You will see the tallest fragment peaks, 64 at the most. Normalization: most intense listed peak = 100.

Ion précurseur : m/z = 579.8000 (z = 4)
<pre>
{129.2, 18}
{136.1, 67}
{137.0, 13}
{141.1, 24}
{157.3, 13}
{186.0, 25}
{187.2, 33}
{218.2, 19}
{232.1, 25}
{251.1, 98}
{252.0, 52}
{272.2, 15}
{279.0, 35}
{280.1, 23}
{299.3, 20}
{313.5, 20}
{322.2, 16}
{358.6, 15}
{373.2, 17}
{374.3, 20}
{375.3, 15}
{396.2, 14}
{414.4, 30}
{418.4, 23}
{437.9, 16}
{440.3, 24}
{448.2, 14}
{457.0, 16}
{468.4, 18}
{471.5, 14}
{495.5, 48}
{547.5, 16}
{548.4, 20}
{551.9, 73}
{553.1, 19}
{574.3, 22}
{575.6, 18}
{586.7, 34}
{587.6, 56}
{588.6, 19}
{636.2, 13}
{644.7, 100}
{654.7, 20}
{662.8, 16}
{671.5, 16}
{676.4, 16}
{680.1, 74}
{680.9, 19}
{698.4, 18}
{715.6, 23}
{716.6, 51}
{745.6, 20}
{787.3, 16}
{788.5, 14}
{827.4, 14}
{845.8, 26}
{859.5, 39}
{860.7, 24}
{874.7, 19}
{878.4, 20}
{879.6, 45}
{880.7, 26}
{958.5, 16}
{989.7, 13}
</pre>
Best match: C[Carbamidomethyl]VAHIYTLANALDEGLRGGASK 99%
Error: +0.7 ppm | Share of listed intensity explained: 33% | Bond coverage: 9 of 21 | Protein: Leucine--tRNA ligase (leuS, A0A2N9AUK5) | Location: 742-763 | Taxon: Methylorubrum extorquens | Neutral mass: 2315.171 Da
Peak identities: 644.7 (y13(2+)) | 680.1 (y14(2+)) | 551.9 (y11(2+)) | 136.1 (imm. Y) | 587.6 (y12(2+)) | 495.5 (y10(2+)) | 232.1 (a2) | 745.6 (y8) | 129.2 (y1-H2O) | 468.4 (b4) | 958.5 (b8) | 787.3 (y16(2+)) | 437.9 (y9(2+)) | 827.4 (b7-H2O) | 989.7 (y10)

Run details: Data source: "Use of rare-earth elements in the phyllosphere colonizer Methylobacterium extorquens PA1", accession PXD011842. The sample was obtained from Methylorubrum extorquens PA1. Sample conditions: strain: PA1; material: bacterial cells. Digestion was done with trypsin. Fragmentation was carried out by HCD, with Orbitrap Fusion as the instrument. Fragment tolerance: 0.5 m/z.